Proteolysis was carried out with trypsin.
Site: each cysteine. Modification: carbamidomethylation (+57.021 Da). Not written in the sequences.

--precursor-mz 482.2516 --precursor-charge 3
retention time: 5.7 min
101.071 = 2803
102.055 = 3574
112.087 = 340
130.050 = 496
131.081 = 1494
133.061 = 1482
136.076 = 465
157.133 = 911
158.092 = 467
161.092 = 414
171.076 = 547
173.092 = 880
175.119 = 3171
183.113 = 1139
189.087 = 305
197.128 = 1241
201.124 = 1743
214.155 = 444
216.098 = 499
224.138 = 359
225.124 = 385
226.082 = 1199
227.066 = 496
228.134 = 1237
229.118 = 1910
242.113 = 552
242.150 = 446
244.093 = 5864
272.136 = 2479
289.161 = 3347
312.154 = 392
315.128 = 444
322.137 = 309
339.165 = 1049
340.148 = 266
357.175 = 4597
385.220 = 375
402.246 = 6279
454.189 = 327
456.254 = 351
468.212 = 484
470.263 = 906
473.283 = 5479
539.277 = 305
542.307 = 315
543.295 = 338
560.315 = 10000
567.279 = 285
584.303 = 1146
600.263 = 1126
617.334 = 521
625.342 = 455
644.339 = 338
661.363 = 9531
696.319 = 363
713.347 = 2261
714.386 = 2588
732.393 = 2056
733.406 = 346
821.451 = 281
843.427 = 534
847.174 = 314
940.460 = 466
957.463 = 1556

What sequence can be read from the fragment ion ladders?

The precursor, m/z 482.2516 with charge state 3+, has neutral mass 1443.733 Da.

Reading from the C-terminal end, the y series starts at water plus a proton (19.018):
y1 175.119: +156.101 = R
y2 289.161: +114.042 = N
y3 402.246: +113.085 = L/I
y4 473.283: +71.037 = A
y5 560.315: +87.032 = S
y6 661.363: +101.048 = T
y7 732.393: +71.030 = A
Gap from the last y ion to MH+: 712.35 = an unassigned stretch

b series, read from the N-terminus, starting from a proton (1.007):
b2 229.118: +228.111 = possibly D + L/I, or E + V, or M + P (order not shown)
b3 357.175: +128.057 = Q
b4 470.263: +113.088 = L/I
b5 584.303: +114.040 = N
b6 713.347: +129.044 = E

The steps fix <gap 228.111>QLNEATSALNR, where a mass stands for residues that they leave open. L stands for leucine or isoleucine, which have the same mass.

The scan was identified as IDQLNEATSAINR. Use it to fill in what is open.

228.111 Da is ID, whose residues add up to 228.111.
Its calculated mass is 1443.732 Da, and the precursor gives 1443.733.

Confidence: 0.99
Fragment annotation:
y1 175.119
y2 289.161
y3 402.246
y4 473.283
y5 560.315
y6 661.363
y7 732.393
b2 229.118
b3 357.175
b4 470.263
b5 584.303
b6 713.347
y1-NH3 158.092
y2-NH3 272.136
y3-NH3 385.220
y4-NH3 456.254
y5-H2O 542.307
y6-NH3 644.339
y7-H2O 714.386
y8-H2O 843.427
b3-H2O 339.165
b3-NH3 340.148
b5-NH3 567.279
b6-NH3 696.319
a2 201.124
internal TS-CO 161.092
internal TS-H2O 171.076
internal AT 173.092
internal TS 189.087
internal QL-CO 214.155
internal DQ-CO 216.098
internal LN 228.134
internal QL 242.150
internal DQ 244.093
internal NEA 315.128
Imm-Q 101.071
Imm-E 102.055
Imm-R-NH3 112.087